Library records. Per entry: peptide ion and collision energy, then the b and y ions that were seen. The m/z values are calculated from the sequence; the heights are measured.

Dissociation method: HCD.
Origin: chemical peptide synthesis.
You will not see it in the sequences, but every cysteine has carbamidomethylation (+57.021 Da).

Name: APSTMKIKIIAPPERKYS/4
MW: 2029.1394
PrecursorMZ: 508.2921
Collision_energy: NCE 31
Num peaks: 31
106.050 6 y1
169.097 18 b2
256.129 2 b3
269.113 4 y2
277.158 4 y4^2+
390.206 4 y6^2+
429.249 4 b8^2+
434.591 6 y11^3+
438.732 100 y7^2+
450.272 8 b13^3+
472.285 4 y12^3+
474.251 22 y8^2+
485.791 6 b9^2+
530.793 14 y9^2+
542.333 14 b10^2+
553.309 4 y4
558.664 8 y14^3+
587.335 14 y10^2+
592.346 18 y15^3+
621.357 55 y16^3+
626.378 4 b12^2+
651.382 8 y11^2+
653.708 14 y17^3+
682.352 2 y5
707.924 2 y12^2+
771.972 4 y13^2+
779.405 24 y6
837.492 2 y14^2+
876.457 33 y7
947.495 10 y8
1060.579 2 y9

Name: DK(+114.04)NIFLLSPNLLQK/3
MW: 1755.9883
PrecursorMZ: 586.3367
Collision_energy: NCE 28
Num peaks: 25
147.113 4 y1
275.171 5 y2
293.153 1 b4^2+
356.721 41 y6^2+
358.172 3 b2
366.687 6 b5^2+
388.255 6 y3
400.237 20 y7^2+
423.229 8 b6^2+
456.779 3 y8^2+
472.215 5 b3
479.771 4 b7^2+
501.340 4 y4
523.287 6 b8^2+
585.299 20 b4
615.382 7 y5
685.377 1 b11^2+
712.435 100 y6
732.367 48 b5
799.467 87 y7
845.452 76 b6
912.551 44 y8
958.536 14 b7
1025.635 11 y9
1045.568 5 b8

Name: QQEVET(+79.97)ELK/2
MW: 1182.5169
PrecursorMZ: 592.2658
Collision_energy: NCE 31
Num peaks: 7
147.113 100 y1
257.124 25 b2
260.197 88 y2
699.296 47 y5
798.365 61 y6
927.407 21 y7
1055.466 22 y8

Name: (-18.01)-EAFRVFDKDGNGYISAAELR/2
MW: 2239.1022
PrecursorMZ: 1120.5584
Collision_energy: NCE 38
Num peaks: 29
175.119 42 y1
288.203 56 y2
330.145 7 b3
417.246 4 y3
486.246 21 b4
488.283 7 y4
559.320 3 y5
585.314 7 b5
646.352 14 y6
659.812 3 b12^2+
732.383 14 b6
741.344 3 b13^2+
759.436 8 y7
847.410 100 b7
922.499 5 y8
975.505 9 b8
979.521 11 y9
1090.532 48 b9
1093.564 4 y10
1150.585 69 y11
1261.596 4 b11
1265.612 15 y12
1318.617 3 b12
1393.707 36 y13
1481.681 3 b13
1508.734 12 y14
1655.802 8 y15
1754.871 3 y16
1952.914 4 b18

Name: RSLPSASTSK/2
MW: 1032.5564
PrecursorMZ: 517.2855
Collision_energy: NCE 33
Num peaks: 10
147.113 87 y1
234.145 100 y2
335.193 29 y3
357.224 29 b3
541.309 41 b5
612.346 87 b6
677.346 33 y7
699.378 54 b7
800.426 81 b8
887.458 61 b9

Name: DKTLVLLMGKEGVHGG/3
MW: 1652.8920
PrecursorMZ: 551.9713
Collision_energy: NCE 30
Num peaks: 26
133.061 7 y2
173.092 33 b3^2+
244.129 46 b2
270.120 44 y3
342.177 5 y7^2+
345.177 19 b3
370.688 12 y8^2+
426.210 12 y5
436.208 28 y9^2+
458.261 11 b4
492.750 18 y10^2+
549.292 31 y11^2+
555.252 21 y6
557.329 24 b5
598.826 40 y12^2+
655.368 47 y13^2+
670.413 48 b6
683.347 11 y7
692.897 5 b13^2+
705.892 100 y14^2+
740.369 72 y8
783.497 74 b7
871.409 63 y9
914.538 9 b8
984.493 32 y10
1097.577 19 y11

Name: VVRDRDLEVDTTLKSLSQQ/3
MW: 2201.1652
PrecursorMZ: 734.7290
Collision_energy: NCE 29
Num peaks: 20
147.076 55 y1
275.135 12 y2
313.690 4 b5^2+
362.167 7 y3
371.204 43 b6^2+
470.272 11 b4
492.267 17 b8^2+
541.801 5 b9^2+
599.315 87 b10^2+
649.839 12 b11^2+
690.378 11 y6
700.362 30 b12^2+
741.400 7 b6
756.904 100 b13^2+
820.952 63 b14^2+
864.468 18 b15^2+
866.957 6 y15^2+
921.010 36 b16^2+
964.526 21 b17^2+
1028.555 14 b18^2+

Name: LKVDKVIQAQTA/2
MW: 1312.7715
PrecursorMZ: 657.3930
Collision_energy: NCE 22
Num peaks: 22
191.103 21 y2
242.186 29 b2
319.161 14 y3
341.255 9 b3
390.198 14 y4
456.282 9 b4
498.316 4 b9^2+
518.257 26 y5
562.345 75 b10^2+
584.377 7 b5
600.851 7 y11^2+
612.869 100 b11^2+
631.341 14 y6
683.445 19 b6
730.409 3 y7
796.529 39 b7
858.504 6 y8
924.588 36 b8
973.531 15 y9
995.625 25 b9
1072.600 47 y10
1123.683 28 b10

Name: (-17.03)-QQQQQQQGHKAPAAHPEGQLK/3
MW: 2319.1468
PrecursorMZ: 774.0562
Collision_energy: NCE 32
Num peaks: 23
147.113 20 y1
240.098 56 b2
260.197 8 y2
368.156 50 b3
445.277 18 y4
496.215 28 b4
524.283 57 y10^2+
559.801 17 y11^2+
624.274 19 b5
637.305 11 b11^2+
671.372 100 y6
692.378 11 y13^2+
720.889 17 y14^2+
784.918 11 y15^2+
808.431 17 y7
825.398 20 b15^2+
912.977 18 y17^2+
977.006 14 y18^2+
1030.986 13 b19^2+
1047.558 67 y10
1087.528 12 b20^2+
1118.595 17 y11
1273.603 12 b11

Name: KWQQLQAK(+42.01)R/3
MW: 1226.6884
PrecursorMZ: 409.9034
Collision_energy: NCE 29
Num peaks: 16
158.094 2 b2^2+
175.119 29 y1
208.634 1 y3^2+
222.124 6 b3^2+
272.664 1 y4^2+
286.153 7 b4^2+
315.182 11 b2
329.206 2 y5^2+
345.224 18 y2
416.262 100 y3
443.240 21 b3
527.296 65 b8^2+
544.320 97 y4
571.299 28 b4
657.404 15 y5
684.383 10 b5

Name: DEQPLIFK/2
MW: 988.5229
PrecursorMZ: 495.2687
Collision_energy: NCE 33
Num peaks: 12
147.113 27 y1
245.077 41 b2
294.181 57 y2
309.205 5 y5^2+
373.135 9 b3
407.265 36 y3
470.188 2 b4
520.349 9 y4
583.272 5 b5
617.402 100 y5
745.461 9 y6
843.425 1 b7

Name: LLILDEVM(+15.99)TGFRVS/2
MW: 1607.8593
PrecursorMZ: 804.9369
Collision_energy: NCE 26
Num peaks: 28
205.118 3 y2
227.175 100 b2
340.259 69 b3
361.219 20 y3
453.344 13 b4
508.288 11 y4
565.309 22 y5
568.370 10 b5
578.769 1 y10^2+
635.311 10 y11^2+
666.357 28 y6
691.853 27 y12^2+
697.413 10 b6
702.881 26 b12^2+
748.395 5 y13^2+
752.416 10 b13^2+
796.482 10 b7
813.392 38 y7
912.461 24 y8
943.517 6 b8
1041.503 23 y9
1044.565 4 b9
1101.586 2 b10
1156.530 66 y10
1248.654 2 b11
1269.614 54 y11
1382.698 21 y12
1404.755 2 b12

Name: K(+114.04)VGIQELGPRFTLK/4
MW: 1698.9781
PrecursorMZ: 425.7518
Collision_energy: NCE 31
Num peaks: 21
147.113 63 y1
260.197 16 y2
342.214 18 b2
361.245 3 y3
381.237 12 y6^2+
385.214 3 b6^2+
399.235 100 b3
409.748 48 y7^2+
466.290 50 y8^2+
508.313 3 y4
512.319 26 b4
530.811 65 y9^2+
594.840 87 y10^2+
640.378 5 b5
651.382 15 y11^2+
679.893 28 y12^2+
761.467 12 y6
769.420 5 b6
818.488 35 y7
931.572 20 y8
1060.615 7 y9

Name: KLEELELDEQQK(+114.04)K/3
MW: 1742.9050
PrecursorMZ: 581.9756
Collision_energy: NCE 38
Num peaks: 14
147.113 33 y1
242.186 16 b2
371.229 32 b3
389.251 74 y2
500.271 91 b4
517.309 35 y3
613.356 79 b5
645.368 17 y4
742.398 100 b6
774.410 21 y5
855.482 21 b7
889.437 51 y6
970.509 38 b8
1002.521 16 y7